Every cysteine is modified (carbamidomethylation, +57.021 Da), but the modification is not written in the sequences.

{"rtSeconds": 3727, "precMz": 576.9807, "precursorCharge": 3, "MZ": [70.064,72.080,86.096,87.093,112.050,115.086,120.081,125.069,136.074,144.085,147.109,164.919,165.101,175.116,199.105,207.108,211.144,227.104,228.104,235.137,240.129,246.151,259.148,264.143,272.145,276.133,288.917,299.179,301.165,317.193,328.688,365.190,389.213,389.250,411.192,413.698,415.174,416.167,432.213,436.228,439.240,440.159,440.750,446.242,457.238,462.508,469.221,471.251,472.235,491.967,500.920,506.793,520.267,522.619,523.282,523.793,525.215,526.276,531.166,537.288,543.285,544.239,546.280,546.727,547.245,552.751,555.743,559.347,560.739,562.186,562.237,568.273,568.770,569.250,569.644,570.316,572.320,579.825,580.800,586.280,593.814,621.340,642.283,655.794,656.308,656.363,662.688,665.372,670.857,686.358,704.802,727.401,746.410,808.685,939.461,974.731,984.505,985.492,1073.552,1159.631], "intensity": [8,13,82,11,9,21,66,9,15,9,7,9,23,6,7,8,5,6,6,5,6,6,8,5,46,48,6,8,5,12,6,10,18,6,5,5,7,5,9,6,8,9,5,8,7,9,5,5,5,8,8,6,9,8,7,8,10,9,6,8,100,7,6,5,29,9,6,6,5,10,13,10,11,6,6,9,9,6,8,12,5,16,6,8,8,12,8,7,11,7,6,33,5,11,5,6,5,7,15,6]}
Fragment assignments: 175.116: y1 +R, 246.151: y2 +A, 317.193: y3 +A, 446.242: y4 +E, 543.285: y5 +P, 272.145: y5^2, 656.363: y6 +I, 328.688: y6^2, 984.505: y10, 670.857: y13^2 +VEK, 727.401: y14^2 +L, 276.133: b2 +FQ, 389.213: b3 +L, 1073.552: b10, 537.288: b10^2, 593.814: b11^2 +I, 299.179: y3-18, 471.251: b4-17, 211.144: int. IP, 472.235: int. VEKD, 70.064: P immonium, 72.080: V immonium, 86.096: L/I immonium, 120.081: F immonium
Best candidate: FQLVEKDGGVIPEAAR, probability 99%
Mods: none; Molecular formula: C77H125N21O24; Matched intensity: 46%; Bond coverage: 9 of 15; Protein's organism: Haloferax mediterranei; Measured neutral mass: 1727.920 Da

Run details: The material is from Haloferax mediterranei ATCC 33500. Conditions of this sample: strain: R-4 (ATCC 33500); material: membrane fraction (detergent micelles); genotype: wild type; treatment: anaerobic with 50 mM nitrate (denitrifying); time: 6 days anaerobic incubation; medium: 20% salt water with 0.5% yeast extract; extract: Triton X-100 solubilised membrane proteins; method: reversed-phase peptide LC, positive ESI QTOF, Auto MS/MS. Protease used: trypsin. Spectra were acquired by CID fragmentation.